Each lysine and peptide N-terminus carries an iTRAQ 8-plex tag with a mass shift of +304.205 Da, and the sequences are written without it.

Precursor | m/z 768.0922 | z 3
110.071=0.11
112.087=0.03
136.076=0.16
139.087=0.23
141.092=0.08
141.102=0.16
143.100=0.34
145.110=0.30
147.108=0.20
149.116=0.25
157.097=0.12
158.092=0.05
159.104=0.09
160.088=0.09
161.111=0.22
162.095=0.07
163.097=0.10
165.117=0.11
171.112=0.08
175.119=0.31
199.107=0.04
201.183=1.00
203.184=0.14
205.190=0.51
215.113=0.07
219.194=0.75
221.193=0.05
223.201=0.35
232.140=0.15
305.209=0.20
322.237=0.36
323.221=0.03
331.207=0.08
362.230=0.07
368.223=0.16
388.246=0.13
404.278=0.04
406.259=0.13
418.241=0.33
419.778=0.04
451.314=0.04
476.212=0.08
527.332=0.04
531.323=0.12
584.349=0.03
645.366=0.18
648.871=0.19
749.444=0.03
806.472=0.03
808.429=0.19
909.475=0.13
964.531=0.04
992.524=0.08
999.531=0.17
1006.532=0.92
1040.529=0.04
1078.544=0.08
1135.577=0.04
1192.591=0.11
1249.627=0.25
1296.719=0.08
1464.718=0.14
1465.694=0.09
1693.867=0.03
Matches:
  TKSQGGEPTYNISVGR - 99%
Molecular formula: C85[13C]14H164N28[15N]2O32 | Calculated monoisotopic mass: 2301.2538 Da | Bond coverage: 14 of 15 | Source protein: Profilin (A0A3Q1GJA8) | Stretches of unproven order: S3-Q4
Annotation: 112.087 (immonium R-NH3), 136.076 (immonium Y), 158.092 (y1-NH3+), 175.119 (y1+), 215.113 (y2-NH3+), 232.140 (y2+), 305.209 (cleaved tag), 331.207 (y3+), 406.259 (b1+), 418.241 (y4+), 419.778 (b2++), 476.212 (int. PTYN), 527.332 (b4++), 531.323 (y5+), 584.349 (b6++), 645.366 (y6+), 648.871 (b7++), 808.429 (y7+), 909.475 (y8+), 1006.532 (y9+), 1135.577 (y10+), 1192.591 (y11+), 1249.627 (y12+), 1296.719 (b7+), 1464.718 (y14+)

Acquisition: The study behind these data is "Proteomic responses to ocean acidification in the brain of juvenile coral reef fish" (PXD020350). Sample source (organism): Acanthochromis polyacanthus. The sample: material: whole brain; time: juvenile, 5 weeks old; extract: protein, tryptic peptides, SCX fractionated; mixed channels: control and elevated CO2 (short-term, long-term, inter-generational) for sensitive and tolerant parental phenotypes. Protein cleavage by trypsin. Spectrometer: Q Exactive HF.